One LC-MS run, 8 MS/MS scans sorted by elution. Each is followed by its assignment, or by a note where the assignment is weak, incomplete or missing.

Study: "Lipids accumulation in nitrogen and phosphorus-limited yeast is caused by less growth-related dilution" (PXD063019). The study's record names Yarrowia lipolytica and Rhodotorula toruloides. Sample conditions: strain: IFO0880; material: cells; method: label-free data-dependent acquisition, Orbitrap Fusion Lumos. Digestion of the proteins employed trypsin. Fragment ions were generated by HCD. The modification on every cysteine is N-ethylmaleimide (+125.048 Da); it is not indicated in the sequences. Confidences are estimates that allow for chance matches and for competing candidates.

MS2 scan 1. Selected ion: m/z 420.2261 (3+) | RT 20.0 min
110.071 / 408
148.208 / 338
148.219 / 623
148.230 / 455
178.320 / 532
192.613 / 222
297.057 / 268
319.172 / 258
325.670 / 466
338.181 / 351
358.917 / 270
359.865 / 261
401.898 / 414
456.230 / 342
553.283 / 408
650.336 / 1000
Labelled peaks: 319.17: y3 +GSR | 456.23: y4 +H | 553.28: y5 +P | 650.34: y6 +P | 325.67: y6(2+) | 338.18: int(LSH) | 110.07: H immonium
ID: TGLSHLPPHGSR
Confidence: probable
Other contenders: none found
Residues whose order the peaks leave open: T1-L6, G10-R12

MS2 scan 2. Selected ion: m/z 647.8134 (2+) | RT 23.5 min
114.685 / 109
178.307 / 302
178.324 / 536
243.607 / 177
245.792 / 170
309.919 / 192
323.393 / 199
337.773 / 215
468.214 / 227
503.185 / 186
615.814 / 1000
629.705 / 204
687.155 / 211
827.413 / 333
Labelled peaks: 827.41: y7 | 468.21: b5 | 615.81: precursor-CH4SO(2+)
ID: ASTAHALTM(ox)GYR
Confidence: possible
Other contenders: none found

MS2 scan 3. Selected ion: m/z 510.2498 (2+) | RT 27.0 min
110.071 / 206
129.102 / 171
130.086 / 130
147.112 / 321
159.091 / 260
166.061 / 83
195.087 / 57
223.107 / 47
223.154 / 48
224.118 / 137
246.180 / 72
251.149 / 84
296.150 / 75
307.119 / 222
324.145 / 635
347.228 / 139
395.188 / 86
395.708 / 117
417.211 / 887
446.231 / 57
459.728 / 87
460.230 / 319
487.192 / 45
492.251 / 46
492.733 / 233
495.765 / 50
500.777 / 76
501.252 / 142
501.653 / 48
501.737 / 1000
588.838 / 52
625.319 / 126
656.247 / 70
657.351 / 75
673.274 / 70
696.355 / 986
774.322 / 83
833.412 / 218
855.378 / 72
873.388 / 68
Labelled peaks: 147.11: y1 +K | 246.18: y2 +V | 347.23: y3 +T | 625.32: y5 +YD | 696.36: y6 +A | 833.41: y7 +H | 417.21: y7(2+) | 324.15: b2 +WH | 395.19: b3 +A | 673.27: b5 +YD | 774.32: b6 +T | 873.39: b7 +V | 129.10: y1-H2O | 130.09: y1-NH3 | 855.38: b7-H2O | 296.15: a2 | 501.25: precursor-H2O(2+) | 501.74: precursor-NH3(2+) | 487.19: int(HAYD) | 110.07: H immonium | 159.09: W immonium
ID: WHAYDTVK
Confidence: confident
Other contenders: none found
Residues whose order the peaks leave open: Y4-D5

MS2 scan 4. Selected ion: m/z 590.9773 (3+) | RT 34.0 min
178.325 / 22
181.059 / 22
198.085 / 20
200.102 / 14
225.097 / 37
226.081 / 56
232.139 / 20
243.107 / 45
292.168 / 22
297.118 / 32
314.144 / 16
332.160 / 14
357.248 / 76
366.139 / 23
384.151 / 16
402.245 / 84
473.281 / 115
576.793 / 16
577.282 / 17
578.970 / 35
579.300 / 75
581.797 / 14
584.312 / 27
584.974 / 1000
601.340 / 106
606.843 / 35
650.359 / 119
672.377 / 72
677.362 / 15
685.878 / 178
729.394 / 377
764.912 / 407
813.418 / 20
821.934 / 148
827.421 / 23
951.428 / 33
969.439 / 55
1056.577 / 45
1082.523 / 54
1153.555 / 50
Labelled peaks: 232.14: y2 +GR | 402.25: y4 +GL | 473.28: y5 +A | 601.34: y6 +Q | 672.38: y7 +A | 1056.58: y11 | 606.84: y12(2+) +R | 650.36: y13(2+) +S | 685.88: y14(2+) +A | 729.39: y15(2+) +S | 764.91: y16(2+) +A | 821.93: y17(2+) +N | 243.11: b2 +QN | 314.14: b3 +A | 584.31: y6-NH3 | 677.36: y14-NH3(2+) | 813.42: y17-NH3(2+) | 225.10: b2-H2O | 226.08: b2-NH3 | 297.12: b3-NH3 | 384.15: b4-NH3 | 969.44: b10-NH3 | 1082.52: b11-NH3 | 1153.56: b12-NH3 | 576.79: b12-H2O(2+) | 577.28: b12-NH3(2+) | 584.97: precursor-H2O(3+) | 200.10: int(AQ)
ID: QNASASRPSSLAQAGLGR
Confidence: confident
Other contenders: none found
Residues whose order the peaks leave open: P8-L11, G15-L16, G17-R18

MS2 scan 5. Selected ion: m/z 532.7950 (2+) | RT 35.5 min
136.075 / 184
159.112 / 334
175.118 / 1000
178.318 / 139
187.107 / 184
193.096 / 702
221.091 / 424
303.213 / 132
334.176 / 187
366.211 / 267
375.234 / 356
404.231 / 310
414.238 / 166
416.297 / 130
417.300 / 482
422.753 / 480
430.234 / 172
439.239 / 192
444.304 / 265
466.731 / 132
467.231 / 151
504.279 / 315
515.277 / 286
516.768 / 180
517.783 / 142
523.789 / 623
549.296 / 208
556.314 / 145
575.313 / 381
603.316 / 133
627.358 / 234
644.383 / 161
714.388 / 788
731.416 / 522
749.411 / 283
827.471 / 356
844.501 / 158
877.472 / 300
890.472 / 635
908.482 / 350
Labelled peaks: 175.12: y1 +R | 444.30: y3 +LR | 644.38: y5 +AE | 731.42: y6 +S | 366.21: y6(2+) | 844.50: y7 +L | 422.75: y7(2+) | 504.28: y8(2+) +Y | 221.09: b2 +GY | 334.18: b3 +L | 890.47: b8 | 556.31: y4-NH3 | 627.36: y5-NH3 | 714.39: y6-NH3 | 827.47: y7-NH3 | 414.24: y7-NH3(2+) | 193.10: a2 | 523.79: precursor-H2O(2+) | 136.08: Y immonium
ID: GYLSAELRR
Confidence: confident
Other contenders: none found
Residues whose order the peaks leave open: A5-E6, L7-R8

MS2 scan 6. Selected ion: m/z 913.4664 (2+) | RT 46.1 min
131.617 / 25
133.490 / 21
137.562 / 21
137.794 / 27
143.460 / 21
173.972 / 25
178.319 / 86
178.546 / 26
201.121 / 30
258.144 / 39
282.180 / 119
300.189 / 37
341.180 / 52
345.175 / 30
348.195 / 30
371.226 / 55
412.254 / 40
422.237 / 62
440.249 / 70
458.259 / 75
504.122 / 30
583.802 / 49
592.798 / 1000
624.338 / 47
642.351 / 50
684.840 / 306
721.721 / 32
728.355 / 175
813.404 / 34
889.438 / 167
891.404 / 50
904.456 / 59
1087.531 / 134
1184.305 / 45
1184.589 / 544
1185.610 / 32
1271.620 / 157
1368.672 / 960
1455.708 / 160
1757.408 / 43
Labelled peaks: 889.44: y9 | 1087.53: y11 +PT | 1184.59: y12 +P | 592.80: y12(2+) | 1271.62: y13 +S | 1368.67: y14 +P | 684.84: y14(2+) | 1455.71: y15 +S | 728.36: y15(2+) | 813.40: y17(2+) +VA | 201.12: b2 +LS | 300.19: b3 +V | 371.23: b4 +A | 458.26: b5 +S | 642.35: b7 +PS | 583.80: y12-H2O(2+) | 282.18: b3-H2O | 440.25: b5-H2O | 624.34: b7-H2O | 904.46: precursor-H2O(2+) | 258.14: int(SVA) | 345.18: int(SVAS)
ID: LSVASPSPPTPTEASGATR
Confidence: probable
Other contenders: none found
Residues whose order the peaks leave open: L1-S2, P9-T10, P11-R19

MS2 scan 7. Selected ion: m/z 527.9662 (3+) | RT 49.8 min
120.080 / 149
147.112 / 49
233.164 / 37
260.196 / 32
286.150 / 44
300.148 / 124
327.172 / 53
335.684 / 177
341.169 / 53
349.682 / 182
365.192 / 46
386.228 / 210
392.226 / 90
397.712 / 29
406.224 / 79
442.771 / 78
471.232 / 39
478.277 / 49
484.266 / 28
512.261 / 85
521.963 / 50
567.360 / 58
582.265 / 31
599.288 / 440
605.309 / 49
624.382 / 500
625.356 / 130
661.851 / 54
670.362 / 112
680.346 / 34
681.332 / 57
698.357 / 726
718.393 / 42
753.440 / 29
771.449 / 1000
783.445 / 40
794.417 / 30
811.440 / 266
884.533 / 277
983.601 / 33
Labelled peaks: 147.11: y1 +K | 260.20: y2 +L | 567.36: y5 +GHL | 624.38: y6 +G | 771.45: y7 +F | 386.23: y7(2+) | 884.53: y8 +L | 442.77: y8(2+) | 983.60: y9 +V | 471.23: b4 | 599.29: b5 +Q | 300.15: b5(2+) | 698.36: b6 +V | 349.68: b6(2+) | 811.44: b7 +L | 406.22: b7(2+) | 605.31: b11(2+) | 661.85: b12(2+) +L | 718.39: b13(2+) +L | 582.27: b5-NH3 | 680.35: b6-H2O | 681.33: b6-NH3 | 341.17: b6-NH3(2+) | 794.42: b7-NH3 | 397.71: b7-NH3(2+) | 670.36: a6 | 783.45: a7 | 521.96: precursor-H2O(3+) | 286.15: int(RE) | 365.19: int(GGHL) | 120.08: F immonium
ID: QREGQVLFGGHLLK
Confidence: confident
Other contenders: none found
Residues whose order the peaks leave open: Q1-G4, G10-H11

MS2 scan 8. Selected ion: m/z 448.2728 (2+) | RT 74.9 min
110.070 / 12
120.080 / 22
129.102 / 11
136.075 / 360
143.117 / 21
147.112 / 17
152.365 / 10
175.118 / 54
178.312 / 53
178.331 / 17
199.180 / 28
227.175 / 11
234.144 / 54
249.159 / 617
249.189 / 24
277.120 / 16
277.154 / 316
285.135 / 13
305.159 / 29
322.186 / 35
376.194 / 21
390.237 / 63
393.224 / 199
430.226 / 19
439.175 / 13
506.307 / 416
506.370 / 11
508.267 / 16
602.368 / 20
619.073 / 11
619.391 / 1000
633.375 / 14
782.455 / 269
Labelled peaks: 175.12: y1 +R | 322.19: y2 +F | 393.22: y3 +A | 506.31: y4 +L | 619.39: y5 +L | 782.46: y6 +Y | 277.15: b2 +LY | 390.24: b3 +L | 305.16: y2-NH3 | 376.19: y3-NH3 | 602.37: y5-NH3 | 249.16: a2 | 199.18: int(LL-CO) | 227.18: int(LL) | 120.08: F immonium | 136.08: Y immonium
ID: LYLLAFR
Confidence: confident
Other contenders: none found
Residues whose order the peaks leave open: none